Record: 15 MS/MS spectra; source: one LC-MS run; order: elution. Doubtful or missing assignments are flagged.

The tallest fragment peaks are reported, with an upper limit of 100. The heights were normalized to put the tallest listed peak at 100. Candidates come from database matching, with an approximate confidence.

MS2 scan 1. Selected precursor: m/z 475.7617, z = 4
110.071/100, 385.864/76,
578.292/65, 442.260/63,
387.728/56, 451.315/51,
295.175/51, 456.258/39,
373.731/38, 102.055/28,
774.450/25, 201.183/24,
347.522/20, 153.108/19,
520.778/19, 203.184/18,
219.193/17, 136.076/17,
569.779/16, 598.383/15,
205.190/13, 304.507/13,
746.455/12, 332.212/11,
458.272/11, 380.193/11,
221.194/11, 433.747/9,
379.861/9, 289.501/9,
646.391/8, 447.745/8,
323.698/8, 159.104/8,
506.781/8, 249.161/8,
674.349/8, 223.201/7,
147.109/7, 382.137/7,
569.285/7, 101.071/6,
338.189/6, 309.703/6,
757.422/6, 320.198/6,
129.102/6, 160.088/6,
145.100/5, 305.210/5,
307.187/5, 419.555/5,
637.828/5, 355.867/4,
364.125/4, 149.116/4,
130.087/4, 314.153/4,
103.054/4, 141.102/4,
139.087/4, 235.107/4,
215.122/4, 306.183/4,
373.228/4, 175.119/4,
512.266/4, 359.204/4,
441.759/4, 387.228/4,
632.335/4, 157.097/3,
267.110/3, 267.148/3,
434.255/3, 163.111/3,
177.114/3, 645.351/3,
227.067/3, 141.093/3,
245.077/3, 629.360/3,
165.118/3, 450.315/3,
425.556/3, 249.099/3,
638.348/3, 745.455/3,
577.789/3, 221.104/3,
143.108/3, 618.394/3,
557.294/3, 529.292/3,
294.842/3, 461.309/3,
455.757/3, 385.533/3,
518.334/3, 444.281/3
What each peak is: Q immonium = 101.071, E immonium = 102.055, H immonium = 110.071, int EN(deam)-H2O = 227.067, int EN(deam) = 245.077, int HE-H2O = 249.099, int HE = 267.110, b5+++ = 304.507, intact tag = 305.210, b3++ = 323.698, b6+++ = 347.522, int HEN(deam)-H2O = 364.125, y3++ = 373.228, int HEN(deam) = 382.137, b7+++ = 385.864, b4++ = 387.728, b5-NH3++ = 447.745, y1 = 451.315, b5++ = 456.258, b1 = 461.309, b6-NH3++ = 512.266, b2 = 518.334, b6++ = 520.778, b7-H2O++ = 569.285, b7-NH3++ = 569.779, b7++ = 578.292, y2 = 598.383, a3 = 618.394, b3-NH3 = 629.360, b3 = 646.391, y3 = 745.455, a4 = 746.455, b4-NH3 = 757.422, b4 = 774.450
Best candidate: (itraq8)-RGQQHEN(deam)FFK(itraq8) (90%)

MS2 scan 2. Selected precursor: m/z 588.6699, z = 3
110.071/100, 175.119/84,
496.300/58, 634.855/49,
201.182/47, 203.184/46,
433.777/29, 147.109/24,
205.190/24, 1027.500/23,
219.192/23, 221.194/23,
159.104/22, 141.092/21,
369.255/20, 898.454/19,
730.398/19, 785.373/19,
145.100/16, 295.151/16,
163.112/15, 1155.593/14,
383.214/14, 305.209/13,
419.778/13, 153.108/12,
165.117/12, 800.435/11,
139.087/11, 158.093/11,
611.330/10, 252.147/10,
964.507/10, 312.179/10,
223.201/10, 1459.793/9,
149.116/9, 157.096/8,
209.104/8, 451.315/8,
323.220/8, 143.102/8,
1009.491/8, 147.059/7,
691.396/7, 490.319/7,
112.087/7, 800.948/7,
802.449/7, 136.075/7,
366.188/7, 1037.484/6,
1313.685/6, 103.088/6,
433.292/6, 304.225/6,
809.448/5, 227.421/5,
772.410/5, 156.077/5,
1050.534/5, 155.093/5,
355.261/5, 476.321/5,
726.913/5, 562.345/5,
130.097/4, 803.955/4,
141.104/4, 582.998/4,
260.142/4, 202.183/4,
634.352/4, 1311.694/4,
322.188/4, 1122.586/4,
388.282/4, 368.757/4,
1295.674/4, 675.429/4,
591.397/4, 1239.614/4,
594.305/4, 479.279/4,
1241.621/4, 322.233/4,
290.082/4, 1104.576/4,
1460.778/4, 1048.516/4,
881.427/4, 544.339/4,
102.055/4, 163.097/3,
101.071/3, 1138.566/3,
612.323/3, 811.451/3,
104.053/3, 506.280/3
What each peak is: E immonium = 102.055, H immonium = 110.071, R-NH3 immonium = 112.087, y1-NH3 = 158.093, y1 = 175.119, int AH = 209.104, int C(pam)D = 290.082, y2-NH3 = 295.151, intact tag = 305.209, y2 = 312.179, int IAH = 322.188, y3-NH3 = 366.188, b1++ = 369.255, y3 = 383.214, b2++ = 433.777, y4-NH3 = 479.279, b3++ = 490.319, y4 = 496.300, p-NH3+++ = 582.998, y5-NH3 = 594.305, y5 = 611.330, b5++ = 634.855, b6++ = 691.396, b7++ = 726.913, y6 = 785.373, y7-NH3 = 881.427, y7 = 898.454, y8-H2O = 1009.491, y8 = 1027.500
Best candidate: (itraq8)-K(itraq8)ELC(pam)DIAHR (90%)

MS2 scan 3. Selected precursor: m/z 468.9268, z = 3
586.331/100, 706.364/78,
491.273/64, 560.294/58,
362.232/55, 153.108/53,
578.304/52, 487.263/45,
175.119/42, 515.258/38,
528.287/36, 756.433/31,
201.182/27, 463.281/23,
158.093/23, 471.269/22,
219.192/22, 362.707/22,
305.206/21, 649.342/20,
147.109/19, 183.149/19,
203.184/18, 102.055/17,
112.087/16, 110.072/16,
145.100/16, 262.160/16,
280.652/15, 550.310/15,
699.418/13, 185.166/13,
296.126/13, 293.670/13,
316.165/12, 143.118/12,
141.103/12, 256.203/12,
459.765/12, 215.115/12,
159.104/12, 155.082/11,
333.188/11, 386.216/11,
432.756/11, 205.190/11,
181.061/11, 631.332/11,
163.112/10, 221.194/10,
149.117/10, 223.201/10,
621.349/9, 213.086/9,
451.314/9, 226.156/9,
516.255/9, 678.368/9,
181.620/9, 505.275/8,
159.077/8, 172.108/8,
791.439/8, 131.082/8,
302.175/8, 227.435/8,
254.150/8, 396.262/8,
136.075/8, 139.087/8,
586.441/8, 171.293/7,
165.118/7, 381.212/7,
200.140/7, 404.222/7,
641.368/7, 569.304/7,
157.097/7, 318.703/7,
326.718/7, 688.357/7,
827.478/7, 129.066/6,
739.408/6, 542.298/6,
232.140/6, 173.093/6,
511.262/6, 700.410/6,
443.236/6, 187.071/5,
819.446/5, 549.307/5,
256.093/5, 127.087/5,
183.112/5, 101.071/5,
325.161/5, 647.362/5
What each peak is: none
Best candidate: unassigned

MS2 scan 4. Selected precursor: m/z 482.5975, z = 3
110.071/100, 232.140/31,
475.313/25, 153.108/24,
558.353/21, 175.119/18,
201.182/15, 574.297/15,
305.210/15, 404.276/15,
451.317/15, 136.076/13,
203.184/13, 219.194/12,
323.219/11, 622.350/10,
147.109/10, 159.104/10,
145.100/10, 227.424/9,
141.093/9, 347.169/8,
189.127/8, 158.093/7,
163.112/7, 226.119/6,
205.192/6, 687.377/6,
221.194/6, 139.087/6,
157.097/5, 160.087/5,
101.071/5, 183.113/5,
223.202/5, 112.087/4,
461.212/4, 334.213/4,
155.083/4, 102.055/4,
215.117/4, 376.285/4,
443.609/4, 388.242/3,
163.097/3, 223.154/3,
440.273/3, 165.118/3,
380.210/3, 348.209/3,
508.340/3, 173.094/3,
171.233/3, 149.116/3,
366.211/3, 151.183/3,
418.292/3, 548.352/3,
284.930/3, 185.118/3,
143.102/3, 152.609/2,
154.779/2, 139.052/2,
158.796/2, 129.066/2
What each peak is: H immonium = 110.071, R-NH3 immonium = 112.087, y1-NH3 = 158.093, y1 = 175.119, y2-NH3 = 215.117, y2 = 232.140, y3 = 347.169, a1 = 376.285, b4++ = 380.210, b1 = 404.276, y4 = 461.212, b2 = 475.313, b3-CH4SO = 558.353, y5 = 574.297, b3 = 622.350, y6 = 687.377
Best candidate: (itraq8)-VAM(ox)HILNN(deam)GR (99%)

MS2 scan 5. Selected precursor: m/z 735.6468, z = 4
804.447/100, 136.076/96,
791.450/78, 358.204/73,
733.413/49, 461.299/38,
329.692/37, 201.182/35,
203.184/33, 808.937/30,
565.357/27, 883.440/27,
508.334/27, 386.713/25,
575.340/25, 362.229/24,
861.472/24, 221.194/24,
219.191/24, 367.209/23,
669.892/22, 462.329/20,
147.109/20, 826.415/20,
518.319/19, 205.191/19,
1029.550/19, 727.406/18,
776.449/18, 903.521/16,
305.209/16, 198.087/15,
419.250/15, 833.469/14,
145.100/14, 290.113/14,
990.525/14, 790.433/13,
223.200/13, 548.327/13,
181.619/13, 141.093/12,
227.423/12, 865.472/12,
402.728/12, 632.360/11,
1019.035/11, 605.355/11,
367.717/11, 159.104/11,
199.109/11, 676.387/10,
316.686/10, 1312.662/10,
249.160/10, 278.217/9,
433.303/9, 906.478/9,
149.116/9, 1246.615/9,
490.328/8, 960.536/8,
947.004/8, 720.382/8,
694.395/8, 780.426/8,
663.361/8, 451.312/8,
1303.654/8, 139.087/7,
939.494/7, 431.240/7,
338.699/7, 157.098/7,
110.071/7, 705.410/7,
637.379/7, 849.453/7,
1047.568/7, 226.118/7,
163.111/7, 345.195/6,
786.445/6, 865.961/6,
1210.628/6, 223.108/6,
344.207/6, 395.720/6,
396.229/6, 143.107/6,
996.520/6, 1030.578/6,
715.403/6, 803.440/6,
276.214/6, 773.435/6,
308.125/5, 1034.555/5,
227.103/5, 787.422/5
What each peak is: Y immonium = 136.076, int VG = 157.098, int GSY-H2O = 290.113, intact tag = 305.209, int GSY = 308.125, y3-H2O++ = 338.699, b1 = 362.229, y4++ = 396.229, a2 = 433.303, y1 = 451.312, b2 = 461.299, y2-H2O = 490.328, y2 = 508.334, int DK(itraq8) = 548.327, b3 = 575.340, int DK(itraq8)D = 663.361, y6++ = 669.892, b4 = 676.387, y3 = 694.395, a5 = 705.410, b5-H2O = 715.403, y7++ = 727.406, b5 = 733.413, y4-H2O = 773.435, a6 = 776.449, b6-H2O = 786.445, b6-NH3 = 787.422, y4 = 791.450, b6 = 804.447, y8++ = 808.937, int YDK(itraq8)D = 826.415, y9++ = 865.472, b7 = 903.521, y5 = 906.478, y10++ = 947.004, b8 = 960.536, y11++ = 990.525, y12++ = 1019.035, b9-H2O = 1029.550, b9 = 1047.568, b10 = 1210.628
Best candidate: (itraq8)-GVNTGAVGSYIYDK(itraq8)DPE(cam)GK(itraq8) (70%)

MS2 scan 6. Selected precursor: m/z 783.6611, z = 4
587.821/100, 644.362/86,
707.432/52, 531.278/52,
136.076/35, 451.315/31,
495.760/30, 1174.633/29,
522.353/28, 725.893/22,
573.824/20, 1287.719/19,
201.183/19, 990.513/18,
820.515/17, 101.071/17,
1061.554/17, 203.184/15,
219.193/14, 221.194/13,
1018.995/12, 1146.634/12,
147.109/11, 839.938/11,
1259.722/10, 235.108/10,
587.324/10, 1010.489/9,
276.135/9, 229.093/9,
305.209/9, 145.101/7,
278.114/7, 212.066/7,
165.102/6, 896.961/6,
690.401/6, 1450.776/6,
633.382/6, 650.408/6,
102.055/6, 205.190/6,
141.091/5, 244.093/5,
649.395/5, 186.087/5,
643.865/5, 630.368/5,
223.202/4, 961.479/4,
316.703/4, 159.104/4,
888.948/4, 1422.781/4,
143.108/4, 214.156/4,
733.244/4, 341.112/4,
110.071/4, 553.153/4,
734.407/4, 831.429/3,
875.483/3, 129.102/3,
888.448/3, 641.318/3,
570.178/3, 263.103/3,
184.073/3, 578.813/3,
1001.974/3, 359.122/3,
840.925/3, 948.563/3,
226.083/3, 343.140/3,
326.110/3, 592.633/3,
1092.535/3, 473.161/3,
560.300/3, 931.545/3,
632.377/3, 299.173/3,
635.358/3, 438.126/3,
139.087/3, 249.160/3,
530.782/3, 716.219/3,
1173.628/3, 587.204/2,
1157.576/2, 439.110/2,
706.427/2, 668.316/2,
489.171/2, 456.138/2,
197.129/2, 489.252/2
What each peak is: Q immonium = 101.071, E immonium = 102.055, Y immonium = 136.076, int GQ = 186.087, int NE-H2O = 226.083, int NN = 229.093, int DF-CO = 235.108, int NE = 244.093, int DF = 263.103, int FQ = 276.135, int YN = 278.114, int QIG = 299.173, intact tag = 305.209, y1 = 451.315, int NNED = 473.161, b6++ = 495.760, y2 = 522.353, b7++ = 531.278, b8-H2O++ = 578.813, b8++ = 587.821, y3-NH3 = 633.382, b9-H2O++ = 635.358, b9++ = 644.362, b3 = 649.395, y3 = 650.408, y4-NH3 = 690.401, y4 = 707.432, b10++ = 725.893, y5 = 820.515, b12-NH3++ = 831.429, b12++ = 839.938, b5 = 875.483, b13-NH3++ = 888.448, b13-NH3++ isotope = 888.948, b13++ = 896.961, y6-NH3 = 931.545, y6 = 948.563, b14++ = 961.479, b6 = 990.513, b15-NH3++ = 1010.489, b15++ = 1018.995, b7 = 1061.554, b16++ = 1092.535, a8 = 1146.634, b8 = 1174.633, a9 = 1259.722, b9 = 1287.719, a10 = 1422.781, b10 = 1450.776
Best candidate: (itraq8)-TSRPEN(deam)AIIYNNNEDFQIGQAK(itraq8) (98%)

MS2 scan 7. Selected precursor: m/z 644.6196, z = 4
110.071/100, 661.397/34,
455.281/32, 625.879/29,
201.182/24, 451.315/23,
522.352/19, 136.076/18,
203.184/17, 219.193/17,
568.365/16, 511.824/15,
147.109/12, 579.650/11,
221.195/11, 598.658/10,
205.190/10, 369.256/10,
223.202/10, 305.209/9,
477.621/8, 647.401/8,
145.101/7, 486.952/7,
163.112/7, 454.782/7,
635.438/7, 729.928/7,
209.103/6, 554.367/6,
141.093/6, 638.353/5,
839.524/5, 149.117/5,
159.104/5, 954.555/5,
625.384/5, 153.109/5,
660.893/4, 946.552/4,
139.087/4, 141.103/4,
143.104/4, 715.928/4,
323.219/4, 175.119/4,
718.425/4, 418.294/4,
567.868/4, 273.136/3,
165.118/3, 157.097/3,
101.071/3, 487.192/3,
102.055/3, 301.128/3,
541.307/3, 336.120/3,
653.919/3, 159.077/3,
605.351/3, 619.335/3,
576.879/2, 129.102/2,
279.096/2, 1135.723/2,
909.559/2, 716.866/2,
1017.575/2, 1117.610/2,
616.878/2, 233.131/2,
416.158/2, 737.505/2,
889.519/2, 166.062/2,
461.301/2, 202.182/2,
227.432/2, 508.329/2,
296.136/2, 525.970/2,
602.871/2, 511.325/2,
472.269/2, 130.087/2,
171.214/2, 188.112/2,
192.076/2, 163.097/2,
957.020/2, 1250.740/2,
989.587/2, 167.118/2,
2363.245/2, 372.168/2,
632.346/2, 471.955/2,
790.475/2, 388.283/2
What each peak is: H immonium = 110.071, Y immonium = 136.076, int AH = 209.103, int HY-CO = 273.136, int YD = 279.096, int HY = 301.128, intact tag = 305.209, int YDG = 336.120, b1++ = 369.256, int AHY = 372.168, y1 = 451.315, b3++ = 455.281, b8+++ = 486.952, int N(deam)AHY = 487.192, b4++ = 511.824, y2 = 522.352, b9+++ = 541.307, b5++ = 568.365, b10+++ = 579.650, b11+++ = 598.658, b6-H2O++ = 616.878, b6++ = 625.879, y3 = 635.438, b7++ = 661.397, b8++ = 729.928, b1 = 737.505, y5 = 839.524, b3 = 909.559, y6 = 954.555, y7 = 1117.610, b5 = 1135.723, b6 = 1250.740
Best candidate: (itraq8)-K(itraq8)GDLLN(deam)AHYDGFLAK(itraq8) (98%)

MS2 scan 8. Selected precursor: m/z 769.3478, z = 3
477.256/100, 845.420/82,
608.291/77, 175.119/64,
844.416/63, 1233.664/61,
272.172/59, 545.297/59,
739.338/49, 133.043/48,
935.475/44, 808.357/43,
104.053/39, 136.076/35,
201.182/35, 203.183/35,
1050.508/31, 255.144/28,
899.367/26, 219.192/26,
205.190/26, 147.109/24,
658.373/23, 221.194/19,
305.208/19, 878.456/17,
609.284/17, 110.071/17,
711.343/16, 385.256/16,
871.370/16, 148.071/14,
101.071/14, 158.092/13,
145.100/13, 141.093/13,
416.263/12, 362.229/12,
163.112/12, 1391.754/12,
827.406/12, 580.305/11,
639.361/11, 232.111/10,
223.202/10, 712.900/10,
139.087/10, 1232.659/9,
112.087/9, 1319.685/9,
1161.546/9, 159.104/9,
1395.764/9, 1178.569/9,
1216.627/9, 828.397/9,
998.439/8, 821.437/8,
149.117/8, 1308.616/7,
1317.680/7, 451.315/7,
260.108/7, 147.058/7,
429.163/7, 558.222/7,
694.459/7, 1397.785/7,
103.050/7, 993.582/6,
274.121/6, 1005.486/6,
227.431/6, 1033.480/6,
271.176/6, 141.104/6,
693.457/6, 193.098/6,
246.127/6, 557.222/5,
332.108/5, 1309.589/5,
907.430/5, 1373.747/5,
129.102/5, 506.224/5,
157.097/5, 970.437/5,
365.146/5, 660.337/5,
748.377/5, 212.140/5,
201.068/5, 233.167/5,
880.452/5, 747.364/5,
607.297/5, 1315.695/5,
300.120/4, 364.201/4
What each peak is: Q immonium = 101.071, M immonium = 104.053, R-NH3 immonium = 112.087, C(cam) immonium = 133.043, Y immonium = 136.076, y1-NH3 = 158.092, y1 = 175.119, y2-NH3 = 255.144, y2 = 272.172, b1 = 362.229, y3 = 385.256, b2 = 477.256, a3 = 580.305, b3 = 608.291, y5 = 658.373, y6 = 821.437, y7 = 878.456, y8 = 935.475, y9-NH3 = 1033.480, y9 = 1050.508, y10-NH3 = 1161.546, y10 = 1178.569
Best candidate: (itraq8)-GDMM(ox)C(cam)VNQN(deam)GGYLC(cam)IPR (90%)

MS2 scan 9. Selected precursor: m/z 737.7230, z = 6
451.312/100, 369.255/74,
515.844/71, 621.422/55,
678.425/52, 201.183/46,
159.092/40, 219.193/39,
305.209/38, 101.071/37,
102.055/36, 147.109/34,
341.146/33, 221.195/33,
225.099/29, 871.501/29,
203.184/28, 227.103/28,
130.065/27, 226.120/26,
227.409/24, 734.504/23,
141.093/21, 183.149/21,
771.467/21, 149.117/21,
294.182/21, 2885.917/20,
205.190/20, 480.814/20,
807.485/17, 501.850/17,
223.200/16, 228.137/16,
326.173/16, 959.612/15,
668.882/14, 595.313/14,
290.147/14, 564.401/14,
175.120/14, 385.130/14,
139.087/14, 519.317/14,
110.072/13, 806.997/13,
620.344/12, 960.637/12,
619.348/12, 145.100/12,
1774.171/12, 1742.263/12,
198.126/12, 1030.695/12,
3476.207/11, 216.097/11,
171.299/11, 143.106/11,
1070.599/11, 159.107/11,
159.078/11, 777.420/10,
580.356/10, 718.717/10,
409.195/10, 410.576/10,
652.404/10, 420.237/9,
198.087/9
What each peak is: Q immonium = 101.071, E immonium = 102.055, W immonium = 159.092, int PPV = 294.182, intact tag = 305.209, b1++ = 369.255, y1 = 451.312, b4++ = 515.844, y2 = 564.401, y3 = 621.422, b7++ = 678.425, y4 = 734.504, b8++ = 771.467, b9++ = 806.997, b10++ = 871.501, y6 = 959.612, b4 = 1030.695
Best candidate: (itraq8)-K(itraq8)PPVPLDWAEVQSQGEETSASDQQN(deam)EPQLGLK(itraq8) as its M+2 isotope (25%); (itraq8)-K(itraq8)PPVPLDWAEVQSQGEETSASDQQNEPQLGLK(itraq8) as its M+3 isotope (25%); (itraq8)-K(itraq8)PPVPLDWAEVQ(deam)SQGEETSASDQQNEPQLGLK(itraq8) as its M+2 isotope (10%); (itraq8)-K(itraq8)PPVPLDWAEVQSQ(deam)GEETSASDQQNEPQLGLK(itraq8) as its M+2 isotope (10%)
A deamidated peptide is hard to tell from a heavier isotope of the unmodified one.

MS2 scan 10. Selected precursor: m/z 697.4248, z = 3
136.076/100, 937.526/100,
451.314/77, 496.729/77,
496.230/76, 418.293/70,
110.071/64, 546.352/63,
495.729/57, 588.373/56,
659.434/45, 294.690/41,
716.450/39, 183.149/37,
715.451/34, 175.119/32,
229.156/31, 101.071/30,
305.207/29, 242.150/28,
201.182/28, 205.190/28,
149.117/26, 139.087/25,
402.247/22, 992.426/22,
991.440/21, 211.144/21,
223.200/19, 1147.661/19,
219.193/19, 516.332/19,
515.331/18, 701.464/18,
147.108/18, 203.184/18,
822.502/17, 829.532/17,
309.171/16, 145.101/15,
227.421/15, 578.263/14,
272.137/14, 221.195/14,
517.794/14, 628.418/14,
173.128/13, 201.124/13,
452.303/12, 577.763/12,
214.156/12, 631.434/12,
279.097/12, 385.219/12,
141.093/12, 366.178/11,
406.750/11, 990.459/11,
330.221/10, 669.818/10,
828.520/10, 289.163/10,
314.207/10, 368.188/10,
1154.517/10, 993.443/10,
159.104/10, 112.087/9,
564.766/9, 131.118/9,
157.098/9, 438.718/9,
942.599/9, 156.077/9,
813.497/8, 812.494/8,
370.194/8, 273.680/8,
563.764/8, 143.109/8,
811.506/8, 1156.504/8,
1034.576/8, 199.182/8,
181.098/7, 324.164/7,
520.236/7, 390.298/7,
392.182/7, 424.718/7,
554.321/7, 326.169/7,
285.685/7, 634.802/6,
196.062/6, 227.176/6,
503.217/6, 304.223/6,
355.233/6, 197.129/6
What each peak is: Q immonium = 101.071, H immonium = 110.071, Y immonium = 136.076, y2++ = 294.690, int DPI = 326.169, int ILQ = 355.233, a1 = 390.298, int LYD = 392.182, y4-NH3++ = 406.750, b1 = 418.293, y1 = 451.314, int QLYD = 520.236, b2 = 546.352, y2 = 588.373, b3 = 659.434, y3 = 701.464, y4-H2O = 811.506, y4-NH3 = 812.494, y4-NH3 isotope = 813.497, b4 = 822.502, b5 = 937.526, y5 = 942.599, b6 = 1034.576, b7 = 1147.661
Best candidate: (itraq8)-IQLYDPILQIHK(itraq8) as its M+1 isotope (99%)

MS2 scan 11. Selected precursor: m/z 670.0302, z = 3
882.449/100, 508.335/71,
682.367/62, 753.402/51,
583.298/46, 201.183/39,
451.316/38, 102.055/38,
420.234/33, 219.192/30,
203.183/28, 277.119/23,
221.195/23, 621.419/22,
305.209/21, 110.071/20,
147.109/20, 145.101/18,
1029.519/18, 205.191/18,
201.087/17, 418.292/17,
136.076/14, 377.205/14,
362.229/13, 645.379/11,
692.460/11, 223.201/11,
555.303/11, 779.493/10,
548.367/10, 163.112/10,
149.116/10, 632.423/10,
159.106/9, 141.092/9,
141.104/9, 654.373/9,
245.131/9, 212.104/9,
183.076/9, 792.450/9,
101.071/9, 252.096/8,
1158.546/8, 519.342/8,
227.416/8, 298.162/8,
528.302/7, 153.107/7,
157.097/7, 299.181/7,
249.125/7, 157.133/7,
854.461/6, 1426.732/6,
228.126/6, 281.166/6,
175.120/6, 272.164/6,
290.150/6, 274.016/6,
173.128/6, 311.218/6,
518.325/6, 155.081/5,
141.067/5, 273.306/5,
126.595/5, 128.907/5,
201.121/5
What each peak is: E immonium = 102.055, Y immonium = 136.076, int AQ(deam) = 201.087, intact tag = 305.209, y3++ = 311.218, b1 = 420.234, y1 = 451.316, y2 = 508.335, a2 = 555.303, b2 = 583.298, y3 = 621.419, a3 = 654.373, b3 = 682.367, y4 = 692.460, b4 = 753.402, y5 = 779.493, b5 = 882.449, b6 = 1029.519, b7 = 1158.546
Best candidate: (itraq8)-DYVAQ(deam)FEASALGK(itraq8) (99%)

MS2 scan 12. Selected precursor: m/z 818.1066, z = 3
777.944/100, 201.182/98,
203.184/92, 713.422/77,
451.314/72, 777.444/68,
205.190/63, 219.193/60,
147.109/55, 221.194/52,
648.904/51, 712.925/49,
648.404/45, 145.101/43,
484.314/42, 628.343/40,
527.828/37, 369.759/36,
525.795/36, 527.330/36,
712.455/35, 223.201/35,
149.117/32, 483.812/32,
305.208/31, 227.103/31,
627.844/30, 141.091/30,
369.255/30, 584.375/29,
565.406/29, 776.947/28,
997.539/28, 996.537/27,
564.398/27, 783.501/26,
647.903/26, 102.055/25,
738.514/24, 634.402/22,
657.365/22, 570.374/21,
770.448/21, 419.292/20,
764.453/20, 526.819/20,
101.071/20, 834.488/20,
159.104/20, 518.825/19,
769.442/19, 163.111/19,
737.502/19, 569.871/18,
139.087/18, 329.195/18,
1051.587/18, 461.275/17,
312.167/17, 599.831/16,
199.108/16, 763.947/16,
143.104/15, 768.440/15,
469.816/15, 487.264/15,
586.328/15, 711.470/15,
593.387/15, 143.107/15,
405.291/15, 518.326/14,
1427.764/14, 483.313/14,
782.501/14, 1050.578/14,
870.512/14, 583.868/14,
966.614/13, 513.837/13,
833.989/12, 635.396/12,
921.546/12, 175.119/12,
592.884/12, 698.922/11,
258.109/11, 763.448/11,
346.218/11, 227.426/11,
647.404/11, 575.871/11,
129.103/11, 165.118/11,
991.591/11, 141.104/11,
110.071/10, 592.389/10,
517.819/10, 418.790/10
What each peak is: E immonium = 102.055, y1 = 175.119, y3-NH3 = 312.167, y3 = 329.195, b5++ = 461.275, y5 = 487.264, b6++ = 525.795, y6 = 586.328, b8++ = 627.844, b8++ isotope = 628.343, y7 = 657.365, y8 = 770.448, b5 = 921.546, y10 = 996.537, y10 isotope = 997.539, b6 = 1050.578, b6 isotope = 1051.587
Best candidate: (itraq8)-RAFLEEFGAEPELAVSAPGR as its M+2 isotope (90%)

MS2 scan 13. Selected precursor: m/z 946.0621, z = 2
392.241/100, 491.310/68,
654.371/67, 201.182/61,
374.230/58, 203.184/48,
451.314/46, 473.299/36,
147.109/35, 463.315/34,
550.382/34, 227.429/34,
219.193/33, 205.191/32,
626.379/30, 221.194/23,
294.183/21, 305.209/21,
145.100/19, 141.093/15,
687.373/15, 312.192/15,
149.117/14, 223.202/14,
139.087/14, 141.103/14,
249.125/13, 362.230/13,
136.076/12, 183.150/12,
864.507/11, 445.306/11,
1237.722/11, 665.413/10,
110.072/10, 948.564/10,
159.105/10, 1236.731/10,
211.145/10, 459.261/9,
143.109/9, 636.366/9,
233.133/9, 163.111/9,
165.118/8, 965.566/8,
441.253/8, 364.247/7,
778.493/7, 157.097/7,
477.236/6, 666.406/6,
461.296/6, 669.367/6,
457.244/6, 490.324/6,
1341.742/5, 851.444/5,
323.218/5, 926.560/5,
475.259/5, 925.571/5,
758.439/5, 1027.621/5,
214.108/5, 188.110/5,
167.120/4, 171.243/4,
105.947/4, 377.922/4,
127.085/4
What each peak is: Y immonium = 136.076, intact tag = 305.209, a1 = 364.247, b1 = 392.241, y1 = 451.314, a2 = 463.315, b2-H2O = 473.299, b2 = 491.310, y2 = 550.382, a3 = 626.379, b3-H2O = 636.366, b3 = 654.371, y3 = 665.413, y4 = 778.493, b5 = 864.507, y5 = 925.571, b6 = 965.566, y8 = 1236.731
Best candidate: (itraq8)-SVYPLTFIDVK(itraq8) as its M+1 isotope (99%)

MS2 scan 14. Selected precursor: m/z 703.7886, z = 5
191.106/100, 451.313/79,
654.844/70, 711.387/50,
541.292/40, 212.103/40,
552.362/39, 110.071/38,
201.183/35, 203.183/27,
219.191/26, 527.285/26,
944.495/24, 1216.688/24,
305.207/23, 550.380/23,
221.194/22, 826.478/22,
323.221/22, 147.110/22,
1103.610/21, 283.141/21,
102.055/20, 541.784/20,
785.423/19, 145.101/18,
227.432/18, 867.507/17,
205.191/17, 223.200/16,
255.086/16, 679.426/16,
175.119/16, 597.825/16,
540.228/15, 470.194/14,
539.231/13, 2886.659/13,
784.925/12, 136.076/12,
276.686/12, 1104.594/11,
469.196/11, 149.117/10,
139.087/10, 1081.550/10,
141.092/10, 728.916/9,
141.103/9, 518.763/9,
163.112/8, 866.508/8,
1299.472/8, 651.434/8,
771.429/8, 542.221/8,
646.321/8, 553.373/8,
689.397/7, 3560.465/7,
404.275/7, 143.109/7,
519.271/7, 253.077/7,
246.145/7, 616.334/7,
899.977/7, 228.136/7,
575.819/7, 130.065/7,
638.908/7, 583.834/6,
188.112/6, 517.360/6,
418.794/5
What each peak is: E immonium = 102.055, H immonium = 110.071, y2++ = 276.686, y1 = 451.313, b7++ = 541.292, y2 = 552.362, b8++ = 597.825, b9-NH3++ = 646.321, y3 = 651.434, b9++ = 654.844, b10++ = 711.387, y7++ = 728.916, b11++ = 784.925, b11++ isotope = 785.423, b13-H2O++ = 899.977, b6 = 944.495, b7 = 1081.550
Best candidate: (itraq8)-QIDSVN(-nh3)HINLFFTELK(itraq8)EEDVTK(itraq8) (20%); (itraq8)-Q(-nh3)IDSVNHINLFFTELK(itraq8)EEDVTK(itraq8) (15%)
Same sequence; the site is what is uncertain.

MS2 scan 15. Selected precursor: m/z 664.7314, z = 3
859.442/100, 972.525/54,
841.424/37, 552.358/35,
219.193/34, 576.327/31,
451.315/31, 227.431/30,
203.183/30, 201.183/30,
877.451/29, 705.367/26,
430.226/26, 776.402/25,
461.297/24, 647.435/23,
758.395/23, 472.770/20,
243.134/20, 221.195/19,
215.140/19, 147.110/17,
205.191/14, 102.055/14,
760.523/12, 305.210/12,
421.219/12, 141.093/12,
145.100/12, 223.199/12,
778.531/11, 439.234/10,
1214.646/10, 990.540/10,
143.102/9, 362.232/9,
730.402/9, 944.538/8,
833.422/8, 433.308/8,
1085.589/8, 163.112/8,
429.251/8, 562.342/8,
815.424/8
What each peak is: none
Best candidate: no confident match

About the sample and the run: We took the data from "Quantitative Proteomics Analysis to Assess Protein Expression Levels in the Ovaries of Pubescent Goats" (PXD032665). Sample origin: Capra hircus. Sample details: strain: Anhui white goat; material: ovary; itraq mix: prepubertal and pubertal ovaries. Peptides were produced with trypsin as the protease. Instrument | Q Exactive HF.